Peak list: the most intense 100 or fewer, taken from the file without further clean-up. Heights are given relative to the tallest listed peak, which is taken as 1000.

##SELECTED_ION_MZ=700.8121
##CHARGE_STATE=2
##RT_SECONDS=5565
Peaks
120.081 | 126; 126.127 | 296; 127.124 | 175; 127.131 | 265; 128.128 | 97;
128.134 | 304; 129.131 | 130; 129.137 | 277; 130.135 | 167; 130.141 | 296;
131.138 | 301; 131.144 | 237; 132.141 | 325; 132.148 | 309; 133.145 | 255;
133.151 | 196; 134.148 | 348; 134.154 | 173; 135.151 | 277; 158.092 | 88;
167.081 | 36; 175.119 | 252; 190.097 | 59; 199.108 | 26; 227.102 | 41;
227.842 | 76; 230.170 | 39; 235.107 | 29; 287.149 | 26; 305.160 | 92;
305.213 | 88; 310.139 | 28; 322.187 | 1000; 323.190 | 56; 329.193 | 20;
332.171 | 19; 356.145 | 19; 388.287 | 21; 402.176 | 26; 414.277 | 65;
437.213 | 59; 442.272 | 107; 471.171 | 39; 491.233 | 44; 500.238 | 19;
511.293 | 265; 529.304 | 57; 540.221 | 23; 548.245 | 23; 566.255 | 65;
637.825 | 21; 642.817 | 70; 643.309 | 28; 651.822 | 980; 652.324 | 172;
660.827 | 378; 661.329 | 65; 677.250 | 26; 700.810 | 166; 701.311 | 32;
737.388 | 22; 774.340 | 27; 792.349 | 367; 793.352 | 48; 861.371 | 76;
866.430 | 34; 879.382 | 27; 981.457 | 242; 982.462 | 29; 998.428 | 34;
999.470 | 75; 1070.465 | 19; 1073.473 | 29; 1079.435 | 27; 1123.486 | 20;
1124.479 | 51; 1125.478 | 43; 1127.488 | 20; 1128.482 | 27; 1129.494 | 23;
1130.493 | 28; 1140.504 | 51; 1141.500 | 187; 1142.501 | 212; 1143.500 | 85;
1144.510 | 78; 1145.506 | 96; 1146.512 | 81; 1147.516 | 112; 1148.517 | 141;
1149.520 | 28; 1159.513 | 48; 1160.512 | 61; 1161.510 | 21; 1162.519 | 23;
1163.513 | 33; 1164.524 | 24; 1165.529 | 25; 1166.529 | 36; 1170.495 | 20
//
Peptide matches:
1) [TMTpro]-HS[Phospho]PEEDFR | 99%
Calculated mass: 1399.6094 Da; Error: +0.2 ppm; Intensity explained: 77%; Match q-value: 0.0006; Source protein: RNA-binding protein 12B (RBM12B, Q8IXT5); Protein positions: 709-716; Observed mass: 1399.610 Da
Fragment annotation: imm(F) 120.081; reporter ion 126.127; reporter ion 127.124; reporter ion 127.131; reporter ion 128.128; reporter ion 128.134; reporter ion 129.131; reporter ion 129.137; reporter ion 130.135; reporter ion 130.141; reporter ion 131.138; reporter ion 131.144; reporter ion 132.141; reporter ion 132.148; reporter ion 133.145; reporter ion 133.151; reporter ion 134.148; reporter ion 134.154; reporter ion 135.151; y1-NH3+ 158.092; y1+ 175.119; int. PE-CO 199.108; int. PE 227.102; y2-NH3+ 305.160; intact tag 305.213; y2+ 322.187; y2+ iso1 323.190; int. PEE 356.145; a1+ 414.277; y3+ 437.213; b1+ 442.272; y7-H2O++ 471.171; b6-H3PO4++ 491.233; b2-H3PO4+ 511.293; b6++ 540.221; y4-H2O+ 548.245; y4+ 566.255; prec-H3PO4++ 651.822; prec-H3PO4++ iso1 652.324; prec++ 700.810; prec++ iso1 701.311; b4-H3PO4+ 737.388; y6-H2O+ 774.340; y6+ 792.349; y6+ iso1 793.352; y7-H3PO4+ 861.371; b5-H3PO4+ 866.430; b6-H3PO4+ 981.457; b6-H3PO4+ iso1 982.462; b6+ 1079.435

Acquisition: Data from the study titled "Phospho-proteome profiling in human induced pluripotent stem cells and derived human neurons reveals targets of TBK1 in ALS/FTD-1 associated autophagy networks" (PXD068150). Material from Homo sapiens was analysed. Sample details: method: TMTpro 18-plex, Orbitrap HCD MS2. Digested with trypsin. The data were collected using HCD fragmentation.